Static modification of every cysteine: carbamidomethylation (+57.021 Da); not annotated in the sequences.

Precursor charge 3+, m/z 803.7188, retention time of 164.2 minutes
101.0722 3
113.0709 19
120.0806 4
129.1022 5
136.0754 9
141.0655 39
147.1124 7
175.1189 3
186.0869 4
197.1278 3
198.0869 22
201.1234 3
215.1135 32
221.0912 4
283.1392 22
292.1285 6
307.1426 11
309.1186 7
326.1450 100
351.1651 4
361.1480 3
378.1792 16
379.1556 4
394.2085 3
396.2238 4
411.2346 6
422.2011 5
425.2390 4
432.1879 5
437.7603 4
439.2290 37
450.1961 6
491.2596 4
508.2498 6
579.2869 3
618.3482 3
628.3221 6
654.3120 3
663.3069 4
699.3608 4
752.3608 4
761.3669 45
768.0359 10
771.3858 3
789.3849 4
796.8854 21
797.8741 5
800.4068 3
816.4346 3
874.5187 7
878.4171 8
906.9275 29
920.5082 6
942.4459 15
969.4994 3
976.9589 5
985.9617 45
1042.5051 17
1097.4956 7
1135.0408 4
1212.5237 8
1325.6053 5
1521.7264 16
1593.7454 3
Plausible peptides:
1. [+43.0058]-PGQISAGYAPVLDCHTAHIACK (99%)
Formula: C103H161N31O32S2
Intensity explained: 80%
Bond coverage: 19 of 21
Protein match: Elongation factor 1-alpha 1 (EEF1A1, P68104)
Residues: 350-371
Protein's organism: Homo sapiens
Precursor neutral mass: 2408.135 Da
Peak labels:
Q immonium: 101.0722
a1: 113.0709
y1-H2O: 129.1022
Y immonium: 136.0754
b1: 141.0655
y1: 147.1124
internal GQ: 186.0869
internal PV: 197.1278
b2: 198.0869
internal IS: 201.1234
internal GY: 221.0912
internal AGY: 292.1285
y2: 307.1426
b3-NH3: 309.1186
b3: 326.1450
y3: 378.1792
a4: 411.2346
b4-NH3: 422.2011
internal PVLD: 425.2390
b4: 439.2290
y4: 491.2596
b5-H2O: 508.2498
b6-H2O: 579.2869
y5: 628.3221
y11²⁺: 663.3069
y6: 699.3608
y13-H2O²⁺: 752.3608
y13²⁺: 761.3669
y14²⁺: 796.8854
y7: 800.4068
y15²⁺: 878.4171
y16²⁺: 906.9275
y17²⁺: 942.4459
y18-H2O²⁺: 976.9589
y18²⁺: 985.9617
y19²⁺: 1042.5051
y9: 1097.4956
y21²⁺: 1135.0408
y10: 1212.5237
y11: 1325.6053
y13: 1521.7264

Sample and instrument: Organism: Homo sapiens. Recorded for this sample: material: cell line; strain: 59M. Fragmentation used: HCD.